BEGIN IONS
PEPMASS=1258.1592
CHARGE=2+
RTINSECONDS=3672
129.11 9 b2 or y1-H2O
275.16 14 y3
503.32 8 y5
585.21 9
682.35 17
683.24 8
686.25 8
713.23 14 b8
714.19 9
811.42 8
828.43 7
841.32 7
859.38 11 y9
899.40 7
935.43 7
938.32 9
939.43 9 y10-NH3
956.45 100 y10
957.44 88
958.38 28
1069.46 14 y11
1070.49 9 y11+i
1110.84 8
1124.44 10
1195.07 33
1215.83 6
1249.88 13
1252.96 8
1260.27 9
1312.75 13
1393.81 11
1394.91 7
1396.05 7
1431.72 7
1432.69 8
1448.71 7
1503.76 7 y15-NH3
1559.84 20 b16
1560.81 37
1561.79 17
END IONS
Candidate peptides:
1) GAPAADDDKGPQPLLLPPSTALDGAK - 0.90
Mods: none
Elemental formula: C110H179N29O38
Share of listed intensity explained: 34%
Source protein: Forkhead box protein G1 (Foxg1, Q60987)
Taxon: Mus musculus
Neutral mass: 2514.304 Da

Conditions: Proteins were digested with trypsin. Which instrument and fragmentation? Orbitrap Fusion and HCD. Fragment tolerance: 0.5 m/z.